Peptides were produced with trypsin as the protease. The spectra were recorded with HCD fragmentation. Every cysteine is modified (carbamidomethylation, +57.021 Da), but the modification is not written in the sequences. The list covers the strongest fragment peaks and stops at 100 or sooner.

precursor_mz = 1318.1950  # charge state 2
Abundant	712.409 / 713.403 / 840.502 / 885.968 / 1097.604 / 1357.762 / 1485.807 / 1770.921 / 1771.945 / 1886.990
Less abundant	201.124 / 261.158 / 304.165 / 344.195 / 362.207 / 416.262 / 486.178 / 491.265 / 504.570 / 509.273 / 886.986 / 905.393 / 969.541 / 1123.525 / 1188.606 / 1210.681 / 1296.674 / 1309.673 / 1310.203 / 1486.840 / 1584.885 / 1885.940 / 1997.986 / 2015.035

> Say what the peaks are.
| m/z | ion |
|---|---|
| 416.262 | y3 +QLR |
| 712.409 | y6 +PAQ |
| 840.502 | y7 +K |
| 969.541 | y8 +E |
| 1097.604 | y9 +Q |
| 1210.681 | y10 +L |
| 1357.762 | y11 +F |
| 1485.807 | y12 +Q |
| 1584.885 | y13 +V |
| 1770.921 | y15 +GE |
| 885.968 | y15^2+ |
| 1885.940 | y16 +D |
| 261.158 | b2 +FL |
| 362.207 | b3 +T |
| 509.273 | b4 +F |
| 344.195 | b3-18 |
| 491.265 | b4-18 |
| 1309.673 | precursor-17^2+ |

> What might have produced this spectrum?
FLTFLQDGEVQFLQEKPAQQLR (0.99)

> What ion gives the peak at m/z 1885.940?
m/z: 1885.940 | Ion: y16 | Description: the last 16 residues (DGEVQFLQEKPAQQLR), charge 1+

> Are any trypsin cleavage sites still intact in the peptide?
No, none.

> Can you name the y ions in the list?
y3, y6, y7, y8, y9, y10, y11, y12, y13, y15 and y16.

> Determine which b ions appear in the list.
b2, b3 and b4.